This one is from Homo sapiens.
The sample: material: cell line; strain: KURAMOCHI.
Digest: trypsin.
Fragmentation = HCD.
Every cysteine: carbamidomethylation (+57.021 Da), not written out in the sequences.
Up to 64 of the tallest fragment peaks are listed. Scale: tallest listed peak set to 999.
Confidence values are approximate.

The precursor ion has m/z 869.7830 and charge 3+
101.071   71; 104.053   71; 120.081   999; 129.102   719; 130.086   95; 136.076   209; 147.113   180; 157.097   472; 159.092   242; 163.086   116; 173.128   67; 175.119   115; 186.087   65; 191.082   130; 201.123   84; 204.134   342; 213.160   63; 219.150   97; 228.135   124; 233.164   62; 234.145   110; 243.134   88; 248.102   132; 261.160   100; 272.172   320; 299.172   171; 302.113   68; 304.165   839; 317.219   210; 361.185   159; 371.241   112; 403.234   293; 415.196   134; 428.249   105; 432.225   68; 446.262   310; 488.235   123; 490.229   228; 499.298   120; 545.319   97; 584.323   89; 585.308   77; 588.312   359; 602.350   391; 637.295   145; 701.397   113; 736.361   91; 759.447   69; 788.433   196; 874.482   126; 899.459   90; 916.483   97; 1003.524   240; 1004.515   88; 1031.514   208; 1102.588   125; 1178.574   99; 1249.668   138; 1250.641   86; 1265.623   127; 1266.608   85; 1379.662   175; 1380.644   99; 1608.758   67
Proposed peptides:
#1 [Carbamyl]-IFVQGIIWDINSFDQWGVELGK - very strong
Modified residues: carbamylation on the N-terminus
Explained intensity: 65%
Bonds covered: 16 of 21
Protein match: Glucose-6-phosphate isomerase (GPI, P06744)
Taxon: Homo sapiens
Residues whose order the peaks leave open: Q4-G5, I7-I10, G17-V18
Peak labels: 147.113 (y1+), 204.134 (y2+), 317.219 (y3+), 446.262 (y4+), 602.350 (y6+), 788.433 (y7+), 916.483 (y8+), 1031.514 (y9+), 1178.574 (y10+), 1265.623 (y11+), 1379.662 (y12+), 157.097 (b1+), 304.165 (b2+), 403.234 (b3+), 588.312 (b5+), 701.397 (b6+), 130.086 (y1-NH3+), 428.249 (y4-H2O+), 899.459 (y8-NH3+), 129.102 (a1+), 186.087 (QG internal), 228.135 (VQ internal), 243.134 (EL internal), 299.172 (QGI internal), 302.113 (WD internal), 415.196 (IWD internal), 432.225 (FVQG internal), 101.071 (imm. Q), 120.081 (imm. F), 159.092 (imm. W)